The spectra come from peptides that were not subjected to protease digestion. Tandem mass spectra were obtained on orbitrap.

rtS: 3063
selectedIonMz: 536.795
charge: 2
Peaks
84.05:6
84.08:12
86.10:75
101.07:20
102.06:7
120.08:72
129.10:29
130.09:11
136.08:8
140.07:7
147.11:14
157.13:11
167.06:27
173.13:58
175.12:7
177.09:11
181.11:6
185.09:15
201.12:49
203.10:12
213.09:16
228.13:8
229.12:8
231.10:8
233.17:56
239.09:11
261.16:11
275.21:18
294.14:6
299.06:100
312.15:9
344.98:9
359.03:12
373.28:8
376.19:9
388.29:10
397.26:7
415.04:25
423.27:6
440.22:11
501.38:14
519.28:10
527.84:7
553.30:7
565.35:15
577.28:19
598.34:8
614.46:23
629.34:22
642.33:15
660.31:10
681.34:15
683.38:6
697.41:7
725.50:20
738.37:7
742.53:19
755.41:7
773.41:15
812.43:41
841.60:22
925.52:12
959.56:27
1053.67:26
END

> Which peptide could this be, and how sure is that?
FLDVNSHKI - high

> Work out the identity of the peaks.
84.08 = imm K-NH3, 86.10 = imm L/I, 120.08 = imm F, 233.17 = a2, 261.16 = b2, 376.19 = b3, 397.26 = y3, 598.34 = y5, 697.41 = y6, 812.43 = y7, 925.52 = y8

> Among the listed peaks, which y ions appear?
y3, y5, y6, y7 and y8.

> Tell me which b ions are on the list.
b2 and b3.

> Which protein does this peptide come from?
Gamma-tubulin complex component 5 (TUBGCP5, Q96RT8), residues 53 to 61.